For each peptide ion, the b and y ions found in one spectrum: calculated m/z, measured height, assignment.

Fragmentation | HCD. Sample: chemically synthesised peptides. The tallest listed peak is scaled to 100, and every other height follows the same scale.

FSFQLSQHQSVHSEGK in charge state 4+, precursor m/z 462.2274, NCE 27
147.113 6 y(1)
204.134 12 y(2)
235.108 32 b(2)
279.138 5 y(5)++
328.672 1 y(6)++
333.177 2 y(3)
336.833 1 y(9)+++
408.530 9 y(11)+++
420.209 11 y(4)
436.217 2 y(8)++
446.225 12 y(12)+++
488.911 10 y(13)+++
504.746 19 y(9)++
505.244 11 b(13)+++
510.235 2 b(4)
537.934 31 y(14)+++
557.268 13 y(5)
566.945 19 y(15)+++
568.776 6 y(10)++
612.292 57 y(11)++
656.336 2 y(6)
668.834 100 y(12)++
732.863 41 y(13)++
743.368 10 y(7)
871.427 6 y(8)
1008.486 5 y(9)

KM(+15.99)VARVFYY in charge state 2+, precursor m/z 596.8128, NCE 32
182.081 31 y(1)
276.138 9 b(2)
301.676 5 b(5)++
345.145 27 y(2)
351.210 4 b(6)++
375.206 4 b(3)
424.744 22 b(7)++
492.213 1 y(3)
506.276 21 b(8)++
602.344 4 b(5)
701.413 6 b(6)
747.382 8 y(5)
818.420 38 y(6)
848.481 19 b(7)
917.488 100 y(7)
1011.544 10 b(8)
1064.523 41 y(8)

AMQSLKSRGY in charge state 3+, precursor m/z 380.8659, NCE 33
182.081 15 y(1)
239.103 5 y(2)
305.669 8 y(5)++
362.211 4 y(6)++
395.204 6 y(3)
405.727 21 y(7)++
451.747 10 b(8)++
469.756 10 y(8)++
482.236 97 y(4)
535.277 20 y(9)++
610.331 87 y(5)
723.415 42 y(6)
810.447 100 y(7)
938.505 14 y(8)

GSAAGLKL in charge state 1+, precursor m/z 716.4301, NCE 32
145.061 3 b(2)
216.098 8 b(3)
260.197 100 y(2)
287.135 10 b(4)
344.156 51 b(5)
373.281 15 y(3)
430.302 34 y(4)
457.241 29 b(6)
501.340 21 y(5)
572.377 10 y(6)
585.336 7 b(7)
659.409 2 y(7)